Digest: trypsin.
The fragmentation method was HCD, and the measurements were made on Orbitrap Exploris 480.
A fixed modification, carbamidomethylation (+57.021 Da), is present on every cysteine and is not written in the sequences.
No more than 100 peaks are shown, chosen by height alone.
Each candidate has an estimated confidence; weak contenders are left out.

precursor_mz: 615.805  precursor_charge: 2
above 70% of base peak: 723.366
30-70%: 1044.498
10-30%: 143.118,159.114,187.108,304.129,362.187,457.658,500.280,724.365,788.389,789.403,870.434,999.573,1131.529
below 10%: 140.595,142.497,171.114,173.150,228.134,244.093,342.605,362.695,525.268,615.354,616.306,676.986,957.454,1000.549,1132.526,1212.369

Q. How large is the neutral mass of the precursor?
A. 1229.595 Da, obtained as 2 × (m/z − 1.00728).

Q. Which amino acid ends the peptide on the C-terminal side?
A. Lysine, K.

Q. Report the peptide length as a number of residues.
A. 12 residues long.

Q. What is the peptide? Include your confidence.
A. {"VSSSFPTSSFGK": 0.99}

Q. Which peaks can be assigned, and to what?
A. y7 = 723.366 | y10 = 1044.498 | b2 = 187.108 | y8 = 870.434 | a2 = 159.114 | y7 iso1 = 724.365 | y7^2 = 362.187 | y11 = 1131.529 | y5 = 525.268 | y11 iso1 = 1132.526

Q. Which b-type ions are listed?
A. b2.

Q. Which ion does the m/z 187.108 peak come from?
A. Assignment for m/z 187.108: b2, i.e. the first 2 residues (VS), charge 1+.

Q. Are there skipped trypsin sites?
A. It has none.

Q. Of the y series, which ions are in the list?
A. y5, y7, y8, y10 and y11.